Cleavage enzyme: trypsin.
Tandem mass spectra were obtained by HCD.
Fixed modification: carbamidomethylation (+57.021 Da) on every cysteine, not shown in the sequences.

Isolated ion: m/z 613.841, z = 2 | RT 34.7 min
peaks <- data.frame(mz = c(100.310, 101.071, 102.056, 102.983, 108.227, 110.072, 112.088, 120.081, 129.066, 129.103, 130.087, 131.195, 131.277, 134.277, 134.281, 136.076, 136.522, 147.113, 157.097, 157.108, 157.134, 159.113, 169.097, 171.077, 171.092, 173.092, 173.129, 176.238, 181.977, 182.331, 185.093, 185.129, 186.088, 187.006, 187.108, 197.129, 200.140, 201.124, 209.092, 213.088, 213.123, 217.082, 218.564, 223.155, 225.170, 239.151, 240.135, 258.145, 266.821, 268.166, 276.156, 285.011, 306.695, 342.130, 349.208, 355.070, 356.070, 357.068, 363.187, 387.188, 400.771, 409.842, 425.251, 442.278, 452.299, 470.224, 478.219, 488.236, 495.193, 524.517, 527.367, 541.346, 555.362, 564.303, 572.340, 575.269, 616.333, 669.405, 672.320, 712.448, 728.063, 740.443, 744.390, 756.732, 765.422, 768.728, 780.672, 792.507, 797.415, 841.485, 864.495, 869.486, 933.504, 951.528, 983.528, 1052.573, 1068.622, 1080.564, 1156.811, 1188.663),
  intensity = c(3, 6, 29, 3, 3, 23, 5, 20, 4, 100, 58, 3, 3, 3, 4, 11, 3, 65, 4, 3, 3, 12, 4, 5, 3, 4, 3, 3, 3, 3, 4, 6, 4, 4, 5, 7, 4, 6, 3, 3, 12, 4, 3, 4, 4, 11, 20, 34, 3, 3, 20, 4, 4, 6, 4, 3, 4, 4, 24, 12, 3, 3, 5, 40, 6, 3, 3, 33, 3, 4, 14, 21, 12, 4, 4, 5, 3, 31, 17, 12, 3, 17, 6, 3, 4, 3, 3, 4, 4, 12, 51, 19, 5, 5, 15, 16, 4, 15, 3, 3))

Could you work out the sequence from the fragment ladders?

With m/z 613.841 and charge 2+, the precursor has a neutral mass of 1225.667 Da.

y ladder (C-terminus first), start = water + proton (19.018):
y1 147.113: +128.095 = K
y2 276.156: +129.043 = E
y3 363.187: +87.031 = S
y4 478.219: +115.032 = D
y5 575.269: +97.050 = P
y6 672.320: +97.051 = P
The whole peptide (MH+) lies 554.35 above the last y ion, matching an unassigned stretch

b ladder as read from the N-terminus, with a proton (1.007) as the base:
b2 187.108: +186.101 = perhaps S + V (order unknown)
b4 442.278: +255.170 = perhaps R + V (order unknown)
b5 555.362: +113.084 = L/I
b? 864.495: +309.133 = an unassigned stretch
b? 951.528: +87.033 = S
b? 1080.564: +129.036 = E
Last b ion to MH+ minus water: 128.10 = K

Partial sequence: <gap 186.101><gap 255.170>LPPDSEK. Each L may be isoleucine.

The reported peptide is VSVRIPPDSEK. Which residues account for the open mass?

Gap 186.101 -> VS (186.100)
Gap 255.170 -> VR (255.170)
The whole peptide comes to 1225.667 Da, against 1225.667 measured.

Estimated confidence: 99%
Peak labels: 102.056 = Imm-E; 112.088 = Imm-R-17; 129.103 = y1-18; 130.087 = y1-17; 147.113 = y1; 159.113 = a2; 169.097 = b2-18; 187.108 = b2; 258.145 = y2-18; 268.166 = b3-18; 276.156 = y2; 363.187 = y3; 425.251 = b4-17; 442.278 = b4; 478.219 = y4; 527.367 = a5; 555.362 = b5; 564.303 = y10^2; 575.269 = y5; 672.320 = y6; 864.495 = b8; 951.528 = b9; 1052.573 = a10; 1080.564 = b10